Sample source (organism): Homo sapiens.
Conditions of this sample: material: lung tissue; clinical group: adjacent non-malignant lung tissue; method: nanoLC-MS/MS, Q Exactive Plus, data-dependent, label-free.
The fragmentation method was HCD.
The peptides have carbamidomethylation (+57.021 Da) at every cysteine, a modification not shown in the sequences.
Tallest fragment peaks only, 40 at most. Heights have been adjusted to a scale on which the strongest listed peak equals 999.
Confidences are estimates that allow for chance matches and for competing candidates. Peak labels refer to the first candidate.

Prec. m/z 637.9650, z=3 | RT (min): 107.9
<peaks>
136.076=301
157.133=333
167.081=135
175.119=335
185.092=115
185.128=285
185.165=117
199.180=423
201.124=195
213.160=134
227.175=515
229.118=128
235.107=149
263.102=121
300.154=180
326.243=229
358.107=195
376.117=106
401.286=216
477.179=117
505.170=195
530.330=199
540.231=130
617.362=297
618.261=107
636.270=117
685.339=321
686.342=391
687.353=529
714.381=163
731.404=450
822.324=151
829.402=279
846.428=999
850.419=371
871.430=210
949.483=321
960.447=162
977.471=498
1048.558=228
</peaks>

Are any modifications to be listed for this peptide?
No, there is none to report.

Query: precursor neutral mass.
Computed: 1910.873 Da. Method: (m/z − 1.00728) × 3.

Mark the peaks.
mz,ion
157.13,int LA-CO
175.12,y1
185.13,int LA
199.18,int LI-CO
201.12,int DL-CO
227.18,int LI
229.12,int DL
235.11,int DF-CO
263.10,int DF
300.15,int LAD
358.11,b3-H2O
376.12,b3
401.29,y3
505.17,b4-H2O
530.33,y4
617.36,y5
618.26,b5-H2O
636.27,b5
714.38,y6-NH3
731.40,y6
829.40,y7-NH3
846.43,y7
960.45,y8-NH3
977.47,y8

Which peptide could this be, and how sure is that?
EMDFLADLMDNSELIR (confidence 0.99)

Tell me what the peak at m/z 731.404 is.
m/z 731.404 is identified as y6, representing the last 6 residues (NSELIR), charge 1+.

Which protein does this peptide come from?
116 kDa U5 small nuclear ribonucleoprotein component (EFTUD2, Q15029), residues 115 to 130.

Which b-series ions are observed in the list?
b3 and b5.

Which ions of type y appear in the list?
y1, y3, y4, y5, y6, y7 and y8.